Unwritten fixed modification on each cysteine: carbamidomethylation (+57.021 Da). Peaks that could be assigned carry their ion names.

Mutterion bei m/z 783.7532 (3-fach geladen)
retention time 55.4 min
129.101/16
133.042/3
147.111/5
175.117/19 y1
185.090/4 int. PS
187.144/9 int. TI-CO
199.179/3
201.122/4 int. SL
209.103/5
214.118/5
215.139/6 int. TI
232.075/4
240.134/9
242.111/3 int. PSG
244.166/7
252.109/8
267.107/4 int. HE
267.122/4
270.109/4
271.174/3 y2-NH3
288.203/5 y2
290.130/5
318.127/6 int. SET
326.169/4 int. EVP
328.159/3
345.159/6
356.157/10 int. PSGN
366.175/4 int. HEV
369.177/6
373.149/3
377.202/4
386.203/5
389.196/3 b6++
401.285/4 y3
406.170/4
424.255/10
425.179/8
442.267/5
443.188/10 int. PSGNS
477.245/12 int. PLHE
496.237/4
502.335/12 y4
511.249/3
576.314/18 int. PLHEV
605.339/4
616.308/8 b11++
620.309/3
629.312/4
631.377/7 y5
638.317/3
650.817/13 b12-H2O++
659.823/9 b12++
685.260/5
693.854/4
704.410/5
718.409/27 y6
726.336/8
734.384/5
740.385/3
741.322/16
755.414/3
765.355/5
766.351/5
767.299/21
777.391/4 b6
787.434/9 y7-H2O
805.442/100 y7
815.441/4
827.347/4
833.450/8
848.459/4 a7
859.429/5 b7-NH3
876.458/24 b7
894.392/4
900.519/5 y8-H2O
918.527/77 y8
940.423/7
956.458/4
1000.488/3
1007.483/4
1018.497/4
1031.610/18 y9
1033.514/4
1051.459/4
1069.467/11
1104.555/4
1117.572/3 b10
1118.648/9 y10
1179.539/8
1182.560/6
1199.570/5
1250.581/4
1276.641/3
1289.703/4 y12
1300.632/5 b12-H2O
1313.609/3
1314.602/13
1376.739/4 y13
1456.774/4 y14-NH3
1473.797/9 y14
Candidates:
1. (carb)-EKPLHEVPSGNSLLSSETILR	98%
Elemental formula: C101H169N29O35 | Calculated mass: 2348.2336 Da | Intensity explained: 59% | Observed mass: 2348.238 Da | Order not fixed by the main ion series: E1-E6

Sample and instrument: Source species: Homo sapiens. Recorded for this sample: clinical group: histologically normal; time: adult; material: CD4+ T cells; extract: basic reversed-phase peptide fractionation; method: basic reversed-phase fractionation, LTQ Orbitrap Elite; fraction: 12. The fragments were produced by HCD.